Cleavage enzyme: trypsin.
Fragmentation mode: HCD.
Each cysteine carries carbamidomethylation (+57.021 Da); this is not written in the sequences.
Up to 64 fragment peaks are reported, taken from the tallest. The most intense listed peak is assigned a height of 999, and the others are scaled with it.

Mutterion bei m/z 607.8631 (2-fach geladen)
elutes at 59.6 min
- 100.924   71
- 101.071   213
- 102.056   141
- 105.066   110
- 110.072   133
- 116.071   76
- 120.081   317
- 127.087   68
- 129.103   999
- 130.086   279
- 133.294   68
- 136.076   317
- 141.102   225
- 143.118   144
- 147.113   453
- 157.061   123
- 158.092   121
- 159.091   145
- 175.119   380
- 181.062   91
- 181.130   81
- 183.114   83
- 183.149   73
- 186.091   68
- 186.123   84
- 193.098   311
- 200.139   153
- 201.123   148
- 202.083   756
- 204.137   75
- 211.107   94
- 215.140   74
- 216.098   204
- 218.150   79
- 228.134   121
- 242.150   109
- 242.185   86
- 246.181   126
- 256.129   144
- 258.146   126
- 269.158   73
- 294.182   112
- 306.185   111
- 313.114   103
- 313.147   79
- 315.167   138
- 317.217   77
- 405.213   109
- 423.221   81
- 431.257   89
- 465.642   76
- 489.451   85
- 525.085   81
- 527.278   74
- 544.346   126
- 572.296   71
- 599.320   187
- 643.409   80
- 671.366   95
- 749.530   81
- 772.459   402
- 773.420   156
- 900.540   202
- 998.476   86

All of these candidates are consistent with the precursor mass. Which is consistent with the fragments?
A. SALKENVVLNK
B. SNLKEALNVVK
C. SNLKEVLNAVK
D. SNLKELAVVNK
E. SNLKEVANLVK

Best fit: C
Series b and y, matched ions: 1 for A, 8 for B, 12 for C, 7 for D and 10 for E.

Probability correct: 99%
Assigned peaks: 147.113 y1; 246.181 y2; 317.217 y3; 431.257 y4; 544.346 y5; 643.409 y6; 772.459 y7; 900.540 y8; 202.083 b2; 315.167 b3; 572.296 b5; 671.366 b6; 129.103 y1-H2O; 130.086 y1-NH3; 102.056 immonium E